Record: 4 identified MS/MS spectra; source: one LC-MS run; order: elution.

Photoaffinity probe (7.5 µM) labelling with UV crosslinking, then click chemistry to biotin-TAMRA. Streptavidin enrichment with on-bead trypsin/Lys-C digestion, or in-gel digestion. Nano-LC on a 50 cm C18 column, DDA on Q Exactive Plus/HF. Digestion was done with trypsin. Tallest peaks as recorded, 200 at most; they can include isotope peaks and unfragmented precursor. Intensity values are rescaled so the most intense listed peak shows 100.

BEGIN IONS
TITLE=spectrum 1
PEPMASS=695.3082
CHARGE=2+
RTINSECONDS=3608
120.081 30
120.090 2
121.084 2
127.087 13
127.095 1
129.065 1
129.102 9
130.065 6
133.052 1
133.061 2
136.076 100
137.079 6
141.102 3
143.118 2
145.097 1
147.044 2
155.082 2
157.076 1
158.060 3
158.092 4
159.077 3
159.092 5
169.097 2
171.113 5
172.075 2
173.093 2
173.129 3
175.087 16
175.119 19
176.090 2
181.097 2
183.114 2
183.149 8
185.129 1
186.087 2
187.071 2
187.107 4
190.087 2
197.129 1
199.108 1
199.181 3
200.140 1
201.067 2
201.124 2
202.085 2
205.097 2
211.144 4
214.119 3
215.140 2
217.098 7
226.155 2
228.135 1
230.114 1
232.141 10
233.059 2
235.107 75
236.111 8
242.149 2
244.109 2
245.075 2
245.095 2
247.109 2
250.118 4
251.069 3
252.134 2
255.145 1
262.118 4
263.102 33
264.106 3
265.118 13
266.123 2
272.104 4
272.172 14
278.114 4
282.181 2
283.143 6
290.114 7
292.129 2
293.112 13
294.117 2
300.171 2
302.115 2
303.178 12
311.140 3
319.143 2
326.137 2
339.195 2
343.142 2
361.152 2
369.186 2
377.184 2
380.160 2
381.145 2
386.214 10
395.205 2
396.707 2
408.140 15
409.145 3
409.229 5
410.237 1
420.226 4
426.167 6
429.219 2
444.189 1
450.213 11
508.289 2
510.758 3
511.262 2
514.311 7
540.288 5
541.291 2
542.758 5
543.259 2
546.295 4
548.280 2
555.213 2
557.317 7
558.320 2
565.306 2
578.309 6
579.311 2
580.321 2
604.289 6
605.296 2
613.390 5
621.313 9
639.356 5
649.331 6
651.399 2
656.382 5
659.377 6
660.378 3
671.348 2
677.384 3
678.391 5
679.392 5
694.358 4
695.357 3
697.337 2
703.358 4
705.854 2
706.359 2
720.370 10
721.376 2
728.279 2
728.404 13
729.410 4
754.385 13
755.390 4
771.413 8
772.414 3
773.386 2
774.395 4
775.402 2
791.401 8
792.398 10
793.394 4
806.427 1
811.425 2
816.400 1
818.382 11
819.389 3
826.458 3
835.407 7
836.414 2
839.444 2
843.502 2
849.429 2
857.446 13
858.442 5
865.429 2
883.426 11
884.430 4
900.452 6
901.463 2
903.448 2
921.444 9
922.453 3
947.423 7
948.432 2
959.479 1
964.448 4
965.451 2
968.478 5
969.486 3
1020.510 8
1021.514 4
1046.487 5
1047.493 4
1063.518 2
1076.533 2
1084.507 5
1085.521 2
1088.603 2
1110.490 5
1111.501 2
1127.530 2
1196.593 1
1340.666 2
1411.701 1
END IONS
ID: DFYEDVK[Carbamyl]M[Oxidation]AGR (confidence 90%)
Share of listed intensity explained: 48%
Matched peaks:
| m/z | ion |
|---|---|
| 120.081 | immonium F |
| 121.084 | immonium F M+1 |
| 129.065 | internal AG |
| 136.076 | immonium Y |
| 137.079 | immonium Y M+1 |
| 158.092 | y1-NH3 |
| 175.119 | y1 |
| 232.141 | y2 |
| 235.107 | a2 |
| 236.111 | a2 M+1 |
| 245.075 | internal ED |
| 245.095 | b2-H2O |
| 263.102 | b2 |
| 264.106 | b2 M+1 |
| 265.118 | internal YE-CO |
| 266.123 | internal YE-CO M+1 |
| 283.143 | internal FY-CO |
| 293.112 | internal YE |
| 294.117 | internal YE M+1 |
| 303.178 | y3 |
| 311.140 | internal FY |
| 319.143 | internal K[Carbamyl]M[Oxidation] |
| 386.214 | y4-CH4SO |
| 408.140 | internal YED |
| 409.145 | internal YED M+1 |
| 426.167 | b3 |
| 450.213 | y4 |
| 555.213 | b4 |
| 557.317 | y5-CH4SO |
| 558.320 | y5-CH4SO M+1 |
| 604.289 | y5-NH3 |
| 605.296 | y5-NH3 M+1 |
| 621.313 | y5 |
| 656.382 | y6-CH4SO |
| 703.358 | y6-NH3 |
| 771.413 | y7-CH4SO |
| 772.414 | y7-CH4SO M+1 |
| 818.382 | y7-NH3 |
| 819.389 | y7-NH3 M+1 |
| 835.407 | y7 |
| 836.414 | y7 M+1 |
| 900.452 | y8-CH4SO |
| 901.463 | y8-CH4SO M+1 |
| 947.423 | y8-NH3 |
| 948.432 | y8-NH3 M+1 |
| 964.448 | y8 |
| 965.451 | y8 M+1 |
| 1063.518 | y9-CH4SO |
| 1110.490 | y9-NH3 |
| 1111.501 | y9-NH3 M+1 |

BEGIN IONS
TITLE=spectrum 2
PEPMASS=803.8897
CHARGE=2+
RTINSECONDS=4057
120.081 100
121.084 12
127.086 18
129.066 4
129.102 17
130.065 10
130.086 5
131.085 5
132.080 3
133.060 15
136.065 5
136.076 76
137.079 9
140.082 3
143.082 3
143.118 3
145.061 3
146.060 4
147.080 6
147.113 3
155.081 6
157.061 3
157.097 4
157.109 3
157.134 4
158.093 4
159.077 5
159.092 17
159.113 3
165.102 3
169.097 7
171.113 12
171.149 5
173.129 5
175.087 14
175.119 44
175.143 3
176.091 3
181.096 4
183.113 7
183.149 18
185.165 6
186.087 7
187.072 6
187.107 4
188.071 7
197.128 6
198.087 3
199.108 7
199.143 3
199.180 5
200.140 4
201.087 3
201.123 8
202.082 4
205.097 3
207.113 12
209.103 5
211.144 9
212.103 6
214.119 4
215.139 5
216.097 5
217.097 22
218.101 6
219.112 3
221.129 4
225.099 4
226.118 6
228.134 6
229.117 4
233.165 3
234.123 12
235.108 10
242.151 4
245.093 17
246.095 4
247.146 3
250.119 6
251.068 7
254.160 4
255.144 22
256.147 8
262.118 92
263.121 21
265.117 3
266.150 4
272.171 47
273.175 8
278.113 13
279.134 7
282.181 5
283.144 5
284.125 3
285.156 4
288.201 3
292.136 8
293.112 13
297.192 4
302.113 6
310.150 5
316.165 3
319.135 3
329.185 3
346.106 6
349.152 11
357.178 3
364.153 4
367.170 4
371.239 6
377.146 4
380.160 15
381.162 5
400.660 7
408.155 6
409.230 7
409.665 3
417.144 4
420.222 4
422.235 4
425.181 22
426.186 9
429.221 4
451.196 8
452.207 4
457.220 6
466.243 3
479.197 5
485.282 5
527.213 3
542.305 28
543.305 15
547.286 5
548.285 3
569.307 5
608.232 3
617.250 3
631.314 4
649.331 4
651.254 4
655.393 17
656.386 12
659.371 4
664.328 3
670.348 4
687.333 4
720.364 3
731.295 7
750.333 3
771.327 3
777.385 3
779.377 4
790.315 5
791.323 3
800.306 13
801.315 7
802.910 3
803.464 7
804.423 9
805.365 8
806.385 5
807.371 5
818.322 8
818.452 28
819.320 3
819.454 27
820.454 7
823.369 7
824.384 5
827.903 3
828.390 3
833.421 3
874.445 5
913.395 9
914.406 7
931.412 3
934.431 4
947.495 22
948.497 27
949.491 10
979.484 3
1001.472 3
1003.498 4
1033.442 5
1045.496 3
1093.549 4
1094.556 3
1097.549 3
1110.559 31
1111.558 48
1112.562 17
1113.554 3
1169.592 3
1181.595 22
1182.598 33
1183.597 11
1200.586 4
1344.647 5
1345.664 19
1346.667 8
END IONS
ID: FNYAYEYLGNVPR at M+1 (confidence 99%)
Share of listed intensity explained: 54%
Matched peaks:
| m/z | ion |
|---|---|
| 120.081 | immonium F |
| 121.084 | immonium F M+1 |
| 136.076 | immonium Y |
| 137.079 | immonium Y M+1 |
| 143.118 | internal LG-CO |
| 157.109 | y1-H2O |
| 158.093 | y1-NH3 |
| 171.113 | internal LG |
| 175.119 | y1 |
| 197.128 | internal VP |
| 207.113 | internal YA-CO |
| 214.119 | internal NV |
| 234.123 | a2 |
| 235.108 | internal YA |
| 245.093 | b2-NH3 |
| 246.095 | b2-NH3 M+1 |
| 250.119 | internal NY-CO |
| 254.160 | y2-H2O |
| 255.144 | y2-NH3 |
| 256.147 | y2-NH3 M+1 |
| 262.118 | b2 |
| 263.121 | b2 M+1 |
| 265.117 | internal YE-CO |
| 272.171 | y2 |
| 273.175 | y2 M+1 |
| 278.113 | internal NY |
| 285.156 | internal LGN |
| 293.112 | internal YE |
| 349.152 | internal NYA |
| 364.153 | internal AYE |
| 371.239 | y3 |
| 408.155 | b3-NH3 |
| 425.181 | b3 |
| 426.186 | b3 M+1 |
| 479.197 | b4-NH3 |
| 485.282 | y4 |
| 527.213 | internal YAYE |
| 542.305 | y5 |
| 543.305 | y5 M+1 |
| 655.393 | y6 |
| 818.452 | y7 |
| 819.454 | y7 M+1 |
| 820.454 | y7 M+2 |
| 947.495 | y8 |
| 948.497 | y8 M+1 |
| 1110.559 | y9 |
| 1111.558 | y9 M+1 |
| 1112.562 | y9 M+2 |
| 1181.595 | y10 |
| 1182.598 | y10 M+1 |
| 1183.597 | y10 M+2 |
| 1344.647 | y11 |

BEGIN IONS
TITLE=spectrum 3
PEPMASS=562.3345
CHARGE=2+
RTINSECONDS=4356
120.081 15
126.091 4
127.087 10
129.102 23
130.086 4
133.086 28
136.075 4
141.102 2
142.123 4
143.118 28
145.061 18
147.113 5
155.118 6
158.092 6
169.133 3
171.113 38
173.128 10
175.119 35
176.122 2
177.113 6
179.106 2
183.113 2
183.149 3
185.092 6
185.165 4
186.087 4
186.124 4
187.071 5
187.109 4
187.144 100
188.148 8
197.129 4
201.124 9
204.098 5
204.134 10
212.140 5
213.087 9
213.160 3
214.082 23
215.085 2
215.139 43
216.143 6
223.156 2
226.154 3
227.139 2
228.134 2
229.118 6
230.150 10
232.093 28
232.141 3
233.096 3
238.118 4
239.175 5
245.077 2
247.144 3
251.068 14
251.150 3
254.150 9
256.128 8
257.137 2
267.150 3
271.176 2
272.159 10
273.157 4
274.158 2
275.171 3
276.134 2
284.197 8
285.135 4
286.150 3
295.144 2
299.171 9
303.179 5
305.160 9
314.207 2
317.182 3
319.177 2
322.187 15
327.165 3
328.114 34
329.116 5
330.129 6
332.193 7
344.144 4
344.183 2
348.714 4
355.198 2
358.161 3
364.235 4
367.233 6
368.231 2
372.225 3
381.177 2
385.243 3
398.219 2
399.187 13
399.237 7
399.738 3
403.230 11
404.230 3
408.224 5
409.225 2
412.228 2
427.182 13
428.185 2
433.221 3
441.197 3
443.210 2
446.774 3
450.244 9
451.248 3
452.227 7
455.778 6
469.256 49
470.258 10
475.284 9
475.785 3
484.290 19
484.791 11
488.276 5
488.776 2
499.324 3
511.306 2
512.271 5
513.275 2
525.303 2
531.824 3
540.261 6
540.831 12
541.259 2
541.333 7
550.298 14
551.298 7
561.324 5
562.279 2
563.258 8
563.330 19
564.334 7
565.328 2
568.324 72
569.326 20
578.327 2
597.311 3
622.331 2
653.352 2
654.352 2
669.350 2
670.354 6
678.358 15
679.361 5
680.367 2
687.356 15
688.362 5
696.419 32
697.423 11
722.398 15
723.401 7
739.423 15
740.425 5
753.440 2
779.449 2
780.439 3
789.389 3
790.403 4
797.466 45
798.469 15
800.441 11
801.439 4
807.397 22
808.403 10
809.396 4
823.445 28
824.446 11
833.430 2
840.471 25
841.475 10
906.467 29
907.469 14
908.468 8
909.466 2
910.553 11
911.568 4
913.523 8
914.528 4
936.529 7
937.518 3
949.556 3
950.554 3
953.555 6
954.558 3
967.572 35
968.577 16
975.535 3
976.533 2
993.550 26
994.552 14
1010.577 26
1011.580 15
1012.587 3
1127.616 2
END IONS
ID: IGLTK[Carbamyl]VFFR (confidence 90%)
Share of listed intensity explained: 32%
Matched peaks:
| m/z | ion |
|---|---|
| 120.081 | immonium F |
| 143.118 | a2 |
| 158.092 | y1-NH3 |
| 171.113 | b2 |
| 175.119 | y1 |
| 176.122 | y1 M+1 |
| 254.150 | internal GLT-H2O |
| 272.159 | internal GLT |
| 284.197 | b3 |
| 305.160 | y2-NH3 |
| 322.187 | y2 |
| 367.233 | b4-H2O |
| 372.225 | internal TK[Carbamyl]V |
| 385.243 | b4 |
| 412.228 | y6-NH3²⁺ |
| 451.248 | y3-H2O |
| 452.227 | y3-NH3 |
| 469.256 | y3 |
| 470.258 | y3 M+1 |
| 568.324 | y4 |
| 569.326 | y4 M+1 |
| 722.398 | y5-NH3 |
| 723.401 | y5-NH3 M+1 |
| 739.423 | y5 |
| 740.425 | y5 M+1 |
| 823.445 | y6-NH3 |
| 824.446 | y6-NH3 M+1 |
| 840.471 | y6 |
| 841.475 | y6 M+1 |
| 936.529 | y7-NH3 |
| 949.556 | b8 |
| 950.554 | b8 M+1 |
| 953.555 | y7 |
| 954.558 | y7 M+1 |
| 993.550 | y8-NH3 |
| 994.552 | y8-NH3 M+1 |
| 1010.577 | y8 |
| 1011.580 | y8 M+1 |
| 1012.587 | y8 M+2 |

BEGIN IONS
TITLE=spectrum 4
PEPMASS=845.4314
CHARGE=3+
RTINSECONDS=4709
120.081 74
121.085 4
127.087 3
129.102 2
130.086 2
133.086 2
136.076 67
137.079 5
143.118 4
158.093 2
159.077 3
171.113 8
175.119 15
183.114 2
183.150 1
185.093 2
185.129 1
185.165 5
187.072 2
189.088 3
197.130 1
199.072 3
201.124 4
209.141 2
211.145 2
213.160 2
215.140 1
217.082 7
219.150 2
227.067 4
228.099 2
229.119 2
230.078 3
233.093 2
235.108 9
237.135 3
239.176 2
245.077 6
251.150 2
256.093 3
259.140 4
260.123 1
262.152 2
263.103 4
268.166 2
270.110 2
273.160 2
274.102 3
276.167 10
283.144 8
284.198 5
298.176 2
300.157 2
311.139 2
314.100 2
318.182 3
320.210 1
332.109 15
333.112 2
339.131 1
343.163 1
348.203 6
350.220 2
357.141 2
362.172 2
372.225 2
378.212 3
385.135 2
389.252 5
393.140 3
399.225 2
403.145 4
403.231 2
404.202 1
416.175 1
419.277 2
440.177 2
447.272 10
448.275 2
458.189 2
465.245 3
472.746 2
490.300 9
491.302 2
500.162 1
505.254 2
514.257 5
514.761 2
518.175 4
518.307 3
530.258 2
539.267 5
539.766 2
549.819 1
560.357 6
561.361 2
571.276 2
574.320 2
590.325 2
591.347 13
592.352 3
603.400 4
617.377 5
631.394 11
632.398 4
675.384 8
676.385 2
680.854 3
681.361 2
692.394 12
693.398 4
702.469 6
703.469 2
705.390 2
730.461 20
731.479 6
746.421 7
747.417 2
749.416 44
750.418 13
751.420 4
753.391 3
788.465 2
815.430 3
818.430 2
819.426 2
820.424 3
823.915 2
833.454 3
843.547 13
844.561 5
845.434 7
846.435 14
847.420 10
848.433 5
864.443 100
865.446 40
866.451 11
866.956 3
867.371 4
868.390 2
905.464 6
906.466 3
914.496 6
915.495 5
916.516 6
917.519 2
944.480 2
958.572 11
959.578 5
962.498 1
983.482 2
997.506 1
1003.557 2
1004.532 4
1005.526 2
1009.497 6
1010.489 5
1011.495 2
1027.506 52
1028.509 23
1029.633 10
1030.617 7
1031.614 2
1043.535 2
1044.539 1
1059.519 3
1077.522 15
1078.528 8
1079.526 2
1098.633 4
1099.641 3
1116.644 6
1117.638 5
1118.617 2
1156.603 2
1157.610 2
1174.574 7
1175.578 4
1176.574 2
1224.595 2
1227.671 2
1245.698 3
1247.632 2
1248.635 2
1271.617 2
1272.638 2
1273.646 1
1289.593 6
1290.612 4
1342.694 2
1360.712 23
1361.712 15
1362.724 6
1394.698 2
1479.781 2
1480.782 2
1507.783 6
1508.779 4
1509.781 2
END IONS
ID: LGLPLHVIDASEDFYN[Deamidated]GTTTITR (confidence 99%)
Share of listed intensity explained: 77%
Matched peaks:
| m/z | ion |
|---|---|
| 120.081 | immonium F |
| 121.085 | immonium F M+1 |
| 136.076 | immonium Y |
| 137.079 | immonium Y M+1 |
| 143.118 | a2 |
| 158.093 | y1-NH3 |
| 159.077 | internal AS |
| 171.113 | b2 |
| 175.119 | y1 |
| 183.150 | internal LP-CO |
| 185.165 | internal VI-CO |
| 187.072 | internal DA |
| 189.088 | internal SE-CO |
| 197.130 | internal TI-H2O |
| 199.072 | internal SE-H2O |
| 201.124 | internal ID-CO |
| 209.141 | internal HV-CO |
| 211.145 | internal LP |
| 213.160 | internal VI |
| 215.140 | internal TI |
| 217.082 | internal SE |
| 227.067 | internal ED-H2O |
| 229.119 | internal ID |
| 235.108 | internal DF-CO |
| 237.135 | internal HV |
| 245.077 | internal ED |
| 251.150 | internal LH |
| 256.093 | internal DAS-H2O |
| 259.140 | y2-NH3 |
| 260.123 | internal GTT |
| 263.103 | internal DF |
| 268.166 | internal GLP |
| 274.102 | internal DAS |
| 276.167 | y2 |
| 283.144 | internal FY-CO |
| 284.198 | b3 |
| 300.157 | internal IDA |
| 311.139 | internal FY |
| 314.100 | internal SED-H2O |
| 332.109 | internal SED |
| 333.112 | internal SED M+1 |
| 348.203 | internal PLH |
| 350.220 | internal LHV |
| 372.225 | y3-NH3 |
| 389.252 | y3 |
| 399.225 | internal VIDA |
| 403.145 | internal DASE |
| 447.272 | internal PLHV |
| 448.275 | internal PLHV M+1 |
| 465.245 | internal HVID |
| 490.300 | y4 |
| 491.302 | y4 M+1 |
| 505.254 | y9-H2O²⁺ |
| 514.257 | y9²⁺ |
| 514.761 | y9²⁺ M+1 |
| 549.819 | b11-H2O²⁺ |
| 560.357 | internal PLHVI |
| 561.361 | internal PLHVI M+1 |
| 574.320 | y5-NH3 |
| 591.347 | y5 |
| 592.352 | y5 M+1 |
| 603.400 | a6 |
| 631.394 | b6 |
| 632.398 | b6 M+1 |
| 675.384 | internal PLHVID |
| 676.385 | internal PLHVID M+1 |
| 680.854 | b13²⁺ |
| 681.361 | b13²⁺ M+1 |
| 692.394 | y6 |
| 693.398 | y6 M+1 |
| 702.469 | a7 |
| 703.469 | a7 M+1 |
| 730.461 | b7 |
| 749.416 | y7 |
| 750.418 | y7 M+1 |
| 751.420 | y7 M+2 |
| 843.547 | b8 |
| 845.434 | prec³⁺ |
| 847.420 | y8-NH3 |
| 864.443 | y8 |
| 865.446 | y8 M+1 |
| 866.451 | y8 M+2 |
| 958.572 | b9 |
| 959.578 | b9 M+1 |
| 1009.497 | y9-H2O |
| 1027.506 | y9 |
| 1028.509 | y9 M+1 |
| 1077.522 | y19²⁺ |
| 1098.633 | b11-H2O |
| 1099.641 | b11-H2O M+1 |
| 1116.644 | b11 |
| 1117.638 | b11 M+1 |
| 1174.574 | y10 |
| 1175.578 | y10 M+1 |
| 1176.574 | y10 M+2 |
| 1227.671 | b12-H2O |
| 1289.593 | y11 |
| 1342.694 | b13-H2O |
| 1360.712 | b13 |
| 1361.712 | b13 M+1 |
| 1362.724 | b13 M+2 |
| 1479.781 | a14 |
| 1480.782 | a14 M+1 |
| 1507.783 | b14 |
| 1508.779 | b14 M+1 |
| 1509.781 | b14 M+2 |